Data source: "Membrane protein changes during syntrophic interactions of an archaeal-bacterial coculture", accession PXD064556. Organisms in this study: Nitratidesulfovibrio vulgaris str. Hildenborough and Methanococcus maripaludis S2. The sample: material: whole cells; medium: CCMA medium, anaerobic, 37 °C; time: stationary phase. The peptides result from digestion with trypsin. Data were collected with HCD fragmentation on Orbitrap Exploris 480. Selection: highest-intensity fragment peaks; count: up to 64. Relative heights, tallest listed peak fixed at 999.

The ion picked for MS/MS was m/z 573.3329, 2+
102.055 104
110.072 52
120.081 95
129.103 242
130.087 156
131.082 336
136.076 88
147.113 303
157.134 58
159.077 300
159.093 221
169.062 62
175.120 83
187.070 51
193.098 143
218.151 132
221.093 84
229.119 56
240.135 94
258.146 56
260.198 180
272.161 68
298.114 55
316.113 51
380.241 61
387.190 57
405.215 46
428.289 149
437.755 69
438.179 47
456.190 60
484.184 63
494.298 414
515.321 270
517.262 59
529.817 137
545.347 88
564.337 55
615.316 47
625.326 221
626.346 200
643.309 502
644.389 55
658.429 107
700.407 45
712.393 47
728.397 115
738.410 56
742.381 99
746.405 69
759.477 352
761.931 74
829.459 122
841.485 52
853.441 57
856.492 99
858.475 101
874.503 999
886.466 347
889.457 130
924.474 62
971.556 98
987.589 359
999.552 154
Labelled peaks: 102.055 -> E immonium, 129.103 -> y1-H2O, 130.087 -> y1-NH3, 131.082 -> a2, 147.113 -> y1, 159.077 -> b2, 229.119 -> internal-ID, 260.198 -> y2, 272.161 -> b3, 380.241 -> y6++, 387.190 -> b4, 437.755 -> y7++, 494.298 -> y8++, 529.817 -> y9++, 545.347 -> y4, 658.429 -> y5, 759.477 -> y6, 856.492 -> y7-H2O, 858.475 -> a8, 874.503 -> y7, 886.466 -> b8, 971.556 -> a9, 987.589 -> y8, 999.552 -> b9
Peptide: SAIDTIREIK
Confidence: near certain
Molecular formula: C49H88N14O17
Calculated mass: 1144.6452 Da
Bonds covered: 8 of 9
Protein match: A1A0 ATPase, subunit H (atpH, Q6LYF3)
Protein's organism: Methanococcus maripaludis
Precursor neutral mass: 1144.651 Da
Order not shown by the fragments: R7-E8
Probably co-isolated: EGEWQSPIAK/2 at m/z 572.79, with 218.151 -> y2, 316.113 -> b3, 428.289 -> y4, 515.321 -> y5, 829.459 -> y7